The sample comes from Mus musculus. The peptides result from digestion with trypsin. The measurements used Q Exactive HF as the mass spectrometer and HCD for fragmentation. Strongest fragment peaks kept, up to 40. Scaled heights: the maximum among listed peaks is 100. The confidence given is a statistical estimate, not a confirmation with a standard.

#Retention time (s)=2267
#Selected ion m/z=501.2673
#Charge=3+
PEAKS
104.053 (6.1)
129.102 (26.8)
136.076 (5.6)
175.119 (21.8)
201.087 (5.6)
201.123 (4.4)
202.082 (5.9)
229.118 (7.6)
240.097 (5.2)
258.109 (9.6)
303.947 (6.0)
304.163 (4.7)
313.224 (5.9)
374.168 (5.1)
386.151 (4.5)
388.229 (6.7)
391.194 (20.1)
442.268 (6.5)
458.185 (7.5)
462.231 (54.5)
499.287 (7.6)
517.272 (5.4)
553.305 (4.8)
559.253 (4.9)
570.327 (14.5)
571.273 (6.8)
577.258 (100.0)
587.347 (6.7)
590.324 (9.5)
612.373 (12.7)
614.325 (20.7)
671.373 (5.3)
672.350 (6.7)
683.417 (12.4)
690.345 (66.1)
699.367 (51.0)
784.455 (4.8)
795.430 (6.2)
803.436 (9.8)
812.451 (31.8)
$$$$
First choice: KIAEQELLDASER
How sure: high, 99%
Lower-ranked matches: -
Elemental formula: C63H108N18O24
Calculated monoisotopic mass: 1500.7784 Da
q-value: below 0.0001
Observed mass: 1500.780 Da
Order taken from the database: K1-A3
What each peak is:
mz,ion
175.119,y1+
201.087,AE internal
201.123,LD-CO internal
229.118,LD internal
240.097,EQ-H2O internal
258.109,EQ internal
304.163,y2+
313.224,b3+
374.168,y3-NH3+
391.194,y3+
442.268,b4+
458.185,AEQE internal
462.231,y4+
553.305,b5-NH3+
559.253,y5-H2O+
570.327,b5+
577.258,y5+
671.373,a6+
690.345,y6+
699.367,b6+
784.455,a7+
795.430,b7-NH3+
812.451,b7+